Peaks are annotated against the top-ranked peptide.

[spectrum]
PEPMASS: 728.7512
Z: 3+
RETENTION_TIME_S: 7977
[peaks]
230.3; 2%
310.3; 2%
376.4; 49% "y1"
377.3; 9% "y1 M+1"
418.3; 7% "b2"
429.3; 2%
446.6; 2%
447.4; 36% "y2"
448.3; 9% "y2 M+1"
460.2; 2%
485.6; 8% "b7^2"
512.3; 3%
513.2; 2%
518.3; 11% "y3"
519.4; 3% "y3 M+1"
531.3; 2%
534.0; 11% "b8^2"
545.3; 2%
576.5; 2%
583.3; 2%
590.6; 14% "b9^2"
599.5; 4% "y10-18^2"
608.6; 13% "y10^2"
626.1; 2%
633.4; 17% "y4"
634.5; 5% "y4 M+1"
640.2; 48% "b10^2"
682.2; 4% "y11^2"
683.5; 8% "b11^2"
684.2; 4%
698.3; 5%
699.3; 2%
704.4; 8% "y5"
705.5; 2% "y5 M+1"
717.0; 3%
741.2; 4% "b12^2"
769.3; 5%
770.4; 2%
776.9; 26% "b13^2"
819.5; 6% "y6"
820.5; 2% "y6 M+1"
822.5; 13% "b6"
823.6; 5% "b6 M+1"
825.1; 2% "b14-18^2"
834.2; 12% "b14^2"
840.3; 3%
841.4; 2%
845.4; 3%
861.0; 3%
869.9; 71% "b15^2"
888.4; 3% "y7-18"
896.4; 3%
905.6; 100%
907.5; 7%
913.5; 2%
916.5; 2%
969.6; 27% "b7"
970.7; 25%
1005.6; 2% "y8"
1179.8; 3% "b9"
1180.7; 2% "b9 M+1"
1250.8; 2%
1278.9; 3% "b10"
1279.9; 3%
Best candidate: [TMT6plex]-STPPPIFPLVSDADAAK[TMT6plex], confident
Molecular formula: C95[13C]8H164N20[15N]2O29
Calculated mass: 2183.2244 Da
Bond coverage: 12 of 16
Observed mass: 2183.232 Da
Stretches of unproven order: S1-T2, P3-I6

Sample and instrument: Source organism: Paratrimastix pyriformis. Experimental condition: material: cells; tmt channels: differential centrifugation subcellular fractions (LOPIT). Proteins were subjected to digestion with trypsin. Tandem mass spectra were obtained on Orbitrap Fusion by means of CID fragmentation. Expect fragment mass errors of up to 0.5 m/z.